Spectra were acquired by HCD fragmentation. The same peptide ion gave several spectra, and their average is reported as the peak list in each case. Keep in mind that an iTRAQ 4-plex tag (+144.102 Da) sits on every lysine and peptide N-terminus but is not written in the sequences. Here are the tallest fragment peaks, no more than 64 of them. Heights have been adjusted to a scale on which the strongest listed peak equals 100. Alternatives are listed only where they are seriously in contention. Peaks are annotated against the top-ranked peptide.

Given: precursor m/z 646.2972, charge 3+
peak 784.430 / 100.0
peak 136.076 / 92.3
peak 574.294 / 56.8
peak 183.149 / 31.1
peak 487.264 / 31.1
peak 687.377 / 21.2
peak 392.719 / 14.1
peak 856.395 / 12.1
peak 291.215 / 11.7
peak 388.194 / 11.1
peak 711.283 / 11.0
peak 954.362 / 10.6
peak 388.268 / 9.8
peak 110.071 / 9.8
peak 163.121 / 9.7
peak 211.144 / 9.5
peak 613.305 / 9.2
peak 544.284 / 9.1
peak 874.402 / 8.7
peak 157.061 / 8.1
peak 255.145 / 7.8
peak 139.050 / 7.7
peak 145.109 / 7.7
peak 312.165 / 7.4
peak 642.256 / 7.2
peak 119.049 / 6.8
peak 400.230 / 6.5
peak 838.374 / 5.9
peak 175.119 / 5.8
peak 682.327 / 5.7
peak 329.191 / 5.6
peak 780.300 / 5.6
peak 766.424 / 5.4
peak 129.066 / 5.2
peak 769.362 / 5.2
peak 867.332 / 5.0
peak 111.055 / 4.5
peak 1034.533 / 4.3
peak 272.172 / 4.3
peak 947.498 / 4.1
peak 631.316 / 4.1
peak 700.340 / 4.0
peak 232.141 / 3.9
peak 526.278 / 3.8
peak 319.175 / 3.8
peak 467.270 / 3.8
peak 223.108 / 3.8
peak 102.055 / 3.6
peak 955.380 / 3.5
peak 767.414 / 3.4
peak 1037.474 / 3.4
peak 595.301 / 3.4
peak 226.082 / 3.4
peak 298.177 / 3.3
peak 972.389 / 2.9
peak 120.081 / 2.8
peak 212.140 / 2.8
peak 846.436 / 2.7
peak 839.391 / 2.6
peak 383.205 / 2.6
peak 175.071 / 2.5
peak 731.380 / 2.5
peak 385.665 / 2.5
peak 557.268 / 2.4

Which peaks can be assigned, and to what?
784.430 y8
136.076 immonium Y
574.294 y6
183.149 int(PI-CO)
487.264 y5
687.377 y7
392.719 y8++
388.194 b3-H3PO4
711.283 b6-H2O
211.144 int(PI)
544.284 b5-H3PO4
157.061 int(SS-H2O)
255.145 y2-NH3
145.109 whole tag
312.165 y3-NH3
642.256 b5
400.230 y4
175.119 y1
329.191 y3
766.424 y8-H2O
129.066 int(AG)
1034.533 y10
272.172 y2
947.498 y9
631.316 b6-H3PO4
232.141 b1
319.175 b2
298.177 int(PIS)
383.205 y4-NH3
175.071 int(SS)
557.268 y6-NH3

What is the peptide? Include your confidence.
SSS(+79.97)VGSSSSYPISSAGPR - good, 90%; alternatively SS(+79.97)SVGSSSSYPISSAGPR - speculative, 10%
Positional isomers that this scan does not fully resolve.